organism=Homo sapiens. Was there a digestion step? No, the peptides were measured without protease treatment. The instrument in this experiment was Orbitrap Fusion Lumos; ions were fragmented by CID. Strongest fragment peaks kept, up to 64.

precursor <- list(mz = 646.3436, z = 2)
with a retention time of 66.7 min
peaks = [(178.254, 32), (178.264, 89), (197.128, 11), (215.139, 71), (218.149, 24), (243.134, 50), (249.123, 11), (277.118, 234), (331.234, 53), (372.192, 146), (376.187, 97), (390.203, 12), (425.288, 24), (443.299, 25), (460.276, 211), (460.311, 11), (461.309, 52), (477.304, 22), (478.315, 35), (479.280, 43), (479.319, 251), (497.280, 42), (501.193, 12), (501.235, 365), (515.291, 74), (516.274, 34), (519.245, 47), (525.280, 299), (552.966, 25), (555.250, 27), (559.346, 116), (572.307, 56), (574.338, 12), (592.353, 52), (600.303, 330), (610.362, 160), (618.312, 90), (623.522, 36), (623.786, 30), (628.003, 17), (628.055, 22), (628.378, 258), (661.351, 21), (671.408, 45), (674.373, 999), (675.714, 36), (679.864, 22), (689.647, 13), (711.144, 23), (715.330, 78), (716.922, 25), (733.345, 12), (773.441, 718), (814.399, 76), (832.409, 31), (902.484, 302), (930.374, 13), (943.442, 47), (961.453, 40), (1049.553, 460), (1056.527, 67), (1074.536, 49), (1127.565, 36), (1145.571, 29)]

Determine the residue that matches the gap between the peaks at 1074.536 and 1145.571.
The two peaks differ by 71.035; this matches alanine (A), residue mass 71.037.

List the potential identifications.
1) EIFEVDVEIAK (secure)

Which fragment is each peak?
218.149 y2, 331.234 y3, 460.276 y4, 559.346 y5, 674.373 y6, 773.441 y7, 902.484 y8, 1049.553 y9, 525.280 y9(2+), 243.134 b2, 390.203 b3, 519.245 b4, 618.312 b5, 733.345 b6, 832.409 b7, 961.453 b8, 1074.536 b9, 1145.571 b10, 516.274 y9-18(2+), 372.192 b3-18, 501.235 b4-18, 600.303 b5-18, 715.330 b6-18, 814.399 b7-18, 943.442 b8-18, 1056.527 b9-18, 1127.565 b10-18, 215.139 a2, 249.123 FE-28 internal, 277.118 FE internal, 376.187 FEV internal